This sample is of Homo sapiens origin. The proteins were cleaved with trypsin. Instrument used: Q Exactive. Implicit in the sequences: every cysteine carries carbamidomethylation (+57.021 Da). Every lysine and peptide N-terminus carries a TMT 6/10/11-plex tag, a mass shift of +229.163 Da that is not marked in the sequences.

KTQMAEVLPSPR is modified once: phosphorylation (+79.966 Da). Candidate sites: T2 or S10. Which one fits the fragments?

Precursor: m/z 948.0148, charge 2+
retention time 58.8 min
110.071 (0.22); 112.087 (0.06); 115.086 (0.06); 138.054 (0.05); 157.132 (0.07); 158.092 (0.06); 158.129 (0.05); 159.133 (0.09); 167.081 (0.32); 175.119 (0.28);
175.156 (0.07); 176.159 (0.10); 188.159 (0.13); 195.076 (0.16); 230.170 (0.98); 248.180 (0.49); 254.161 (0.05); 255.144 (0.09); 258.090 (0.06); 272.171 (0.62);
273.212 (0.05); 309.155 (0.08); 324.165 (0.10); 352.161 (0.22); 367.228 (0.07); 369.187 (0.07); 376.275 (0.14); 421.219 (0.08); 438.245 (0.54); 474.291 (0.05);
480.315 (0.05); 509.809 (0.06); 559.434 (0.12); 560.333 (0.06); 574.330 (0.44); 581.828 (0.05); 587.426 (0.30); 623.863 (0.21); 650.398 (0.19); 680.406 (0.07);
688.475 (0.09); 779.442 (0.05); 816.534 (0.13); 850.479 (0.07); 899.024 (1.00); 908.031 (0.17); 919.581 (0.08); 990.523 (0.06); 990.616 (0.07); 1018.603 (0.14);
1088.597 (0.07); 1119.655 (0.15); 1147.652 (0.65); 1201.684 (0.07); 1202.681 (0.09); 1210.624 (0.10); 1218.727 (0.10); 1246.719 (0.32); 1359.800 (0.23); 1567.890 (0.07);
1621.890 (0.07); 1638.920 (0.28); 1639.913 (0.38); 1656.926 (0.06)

The modification is assigned to S10: KTQMAEVLPS(ph)PR. b6^2 at 574.330, b6 at 1147.652 and b7 at 1246.719 can be matched with the modification on S10, but not with it on T2.

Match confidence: 0.99
Peak identities:
y1	175.119
y2	272.171
b1	587.426
b2	688.475
b3	816.534
b5	1018.603
b6	1147.652
b6^2	574.330
b7	1246.719
b7^2	623.863
b8	1359.800
b8^2	680.406
y1-17	158.092
y2-18	254.161
y2-17	255.144
y4-98	438.245
y6-98	650.398
y7-98	779.442
y8-98	850.479
y11-98	1210.624
a1	559.434
a5	990.616
a6	1119.655
a7	1218.727
p-98^2	899.024
R-17 immonium	112.087
intact tag	230.170